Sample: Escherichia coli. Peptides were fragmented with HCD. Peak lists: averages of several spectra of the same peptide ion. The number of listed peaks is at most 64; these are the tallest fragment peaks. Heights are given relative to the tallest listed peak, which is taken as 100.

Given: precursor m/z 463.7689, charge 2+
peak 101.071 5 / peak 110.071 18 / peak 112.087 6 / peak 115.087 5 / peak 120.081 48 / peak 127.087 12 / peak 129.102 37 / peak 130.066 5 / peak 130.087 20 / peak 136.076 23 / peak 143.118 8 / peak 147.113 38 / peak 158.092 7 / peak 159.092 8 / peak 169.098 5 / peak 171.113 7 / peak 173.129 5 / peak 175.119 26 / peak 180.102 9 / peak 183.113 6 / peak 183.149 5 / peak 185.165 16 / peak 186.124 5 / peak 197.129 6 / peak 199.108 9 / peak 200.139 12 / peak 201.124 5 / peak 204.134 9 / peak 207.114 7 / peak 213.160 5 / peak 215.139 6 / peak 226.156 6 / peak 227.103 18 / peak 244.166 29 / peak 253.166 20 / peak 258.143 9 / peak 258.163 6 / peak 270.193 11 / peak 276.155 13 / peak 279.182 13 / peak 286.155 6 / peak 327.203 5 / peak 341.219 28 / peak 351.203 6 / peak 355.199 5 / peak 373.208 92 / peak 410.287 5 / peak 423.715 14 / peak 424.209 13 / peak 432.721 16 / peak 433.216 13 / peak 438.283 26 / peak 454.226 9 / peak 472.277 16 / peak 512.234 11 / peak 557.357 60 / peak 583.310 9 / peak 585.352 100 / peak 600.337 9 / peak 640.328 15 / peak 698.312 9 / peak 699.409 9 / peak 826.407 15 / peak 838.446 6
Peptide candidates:
- GGLVQVPEK [99%]
Modifications: none | Molecular formula: C41H71N11O13 | Calculated mass: 925.5233 Da | Share of listed intensity explained: 31% | Protein's organism: Escherichia coli | Residues the ladder does not order: G1-L3
Interpreted peaks: immonium Q = 101.071, y1-H2O = 129.102, y1-NH3 = 130.087, y1 = 147.113, a3 = 200.139, y2-H2O = 258.143, y2 = 276.155, b4 = 327.203, int LVQ = 341.219, y3-H2O = 355.199, y3 = 373.208, int QVPE = 454.226, y4 = 472.277, y5-NH3 = 583.310, y5 = 600.337, y6 = 699.409